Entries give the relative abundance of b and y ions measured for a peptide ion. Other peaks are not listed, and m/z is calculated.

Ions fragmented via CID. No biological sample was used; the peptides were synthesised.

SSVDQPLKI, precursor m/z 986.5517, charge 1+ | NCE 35
470.3337,100 y4
727.3621,25 b7
598.3923,24 y5
855.4570,19 b8
713.4192,17 y6
517.2253,10 b5
812.4876,7 y7
373.2809,4 y3
389.1667,4 b4
614.2780,4 b6
899.5197,3 y8

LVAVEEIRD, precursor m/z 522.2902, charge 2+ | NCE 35
831.4207,100 y7
455.7715,50 b8++
661.3151,48 y5
213.1598,35 b2
760.3835,24 y6
284.1969,23 b3
383.2653,19 b4
512.3079,15 b5
532.2725,14 y4
290.1459,11 y2
403.2299,11 y3
416.2140,7 y7++
754.4345,6 b7
641.3505,5 b6
465.7482,3 y8++
910.5356,2 b8
930.4891,2 y8

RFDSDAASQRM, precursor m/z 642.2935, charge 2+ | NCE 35
663.3243,100 y6
621.2627,99 b5
865.3832,61 y8
419.2037,54 b3
763.3369,19 b7
567.7679,16 b10++
692.2998,9 b6
980.4102,9 y9
1127.4786,9 y10
850.3690,7 b8
978.4276,7 b9
592.2872,6 y5
778.3512,4 y7
304.1768,3 b2
506.2358,3 b4
521.2501,3 y4
425.6881,1 b8++
434.2180,1 y3

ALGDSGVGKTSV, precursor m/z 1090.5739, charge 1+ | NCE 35
886.4629,100 b10
734.4043,93 y8
973.4949,45 b11
785.4152,44 b9
491.2824,43 y5
906.4527,42 y10
600.2988,34 b7
647.3723,16 y7
657.3203,13 b8
434.2609,10 y4
590.3508,9 y6
849.4312,8 y9
501.2303,6 b6
1019.5367,5 y11
357.1768,3 b4
444.2089,2 b5

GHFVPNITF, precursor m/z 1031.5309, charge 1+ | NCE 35
591.3137,100 y5
765.4042,67 b7
866.4519,35 b8
441.2245,26 b4
342.1561,17 b3
690.3821,15 y6
837.4505,7 y7
652.3202,4 b6
538.2772,2 b5
974.5094,1 y8

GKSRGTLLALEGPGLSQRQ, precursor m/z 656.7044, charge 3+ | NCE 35
725.9225,100 b15++
592.3433,92 b12++
785.4265,86 y7
842.4479,85 y8
563.8326,78 b11++
393.2169,71 y7++
518.2681,70 y4
499.3113,65 b10++
911.5183,51 b18++
421.7276,47 y8++
971.4905,33 y9
1183.6793,28 b12
1126.6578,26 b11
833.4678,20 b17++
769.4385,19 b16++
631.3522,18 y5
884.5312,18 b9
442.7693,17 b9++
688.3737,17 y6
431.2361,14 y3
669.3804,14 b14++
770.4281,14 y15++
542.7909,12 y10++
997.6153,12 b10
486.2783,10 b5
813.4941,10 b8
303.1775,8 y2
640.8697,8 b13++
407.2507,7 b8++
429.2568,7 b4
578.3094,7 y11++
1084.5746,6 y10
891.9947,5 y17++
700.4100,4 b7
1155.6117,3 y11
350.7086,2 b7++
634.8515,1 y12++